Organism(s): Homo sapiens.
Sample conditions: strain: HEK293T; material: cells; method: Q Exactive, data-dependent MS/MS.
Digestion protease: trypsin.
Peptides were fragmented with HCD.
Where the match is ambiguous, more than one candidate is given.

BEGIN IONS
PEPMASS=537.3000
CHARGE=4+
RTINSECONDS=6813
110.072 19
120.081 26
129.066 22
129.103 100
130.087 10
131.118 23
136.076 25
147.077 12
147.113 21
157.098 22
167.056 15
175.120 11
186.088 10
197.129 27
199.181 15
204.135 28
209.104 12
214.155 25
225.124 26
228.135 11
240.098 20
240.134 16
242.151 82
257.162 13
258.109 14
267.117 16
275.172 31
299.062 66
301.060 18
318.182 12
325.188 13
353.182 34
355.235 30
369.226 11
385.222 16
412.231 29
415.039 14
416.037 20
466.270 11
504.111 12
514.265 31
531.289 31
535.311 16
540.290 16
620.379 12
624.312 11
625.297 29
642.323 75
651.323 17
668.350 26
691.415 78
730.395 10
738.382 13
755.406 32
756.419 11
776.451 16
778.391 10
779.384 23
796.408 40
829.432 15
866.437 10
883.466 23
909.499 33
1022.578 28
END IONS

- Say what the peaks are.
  {"147.113": "y1 +K", "204.135": "y2 +G", "275.172": "y3 +A", "412.231": "y4 +H", "540.290": "y5 +Q", "668.350": "y6 +Q", "796.408": "y7 +Q", "909.499": "y8 +L", "1022.578": "y9 +L", "257.162": "b2 +KQ", "385.222": "b3 +Q", "514.265": "b4 +E", "642.323": "b5 +Q", "755.406": "b6 +L", "883.466": "b7 +Q", "129.103": "y1-H2O", "130.087": "y1-NH3", "651.323": "y6-NH3", "779.384": "y7-NH3", "240.134": "b2-NH3", "624.312": "b5-H2O", "625.297": "b5-NH3", "738.382": "b6-NH3", "866.437": "b7-NH3", "355.235": "internal-LQL", "110.072": "imm H"}

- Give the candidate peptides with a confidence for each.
  KQQEQLQLQLLQQQHAGK (confidence 99%)

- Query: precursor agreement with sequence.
  Taking 537.2986 as the calculated m/z, the error equals +2.5 ppm.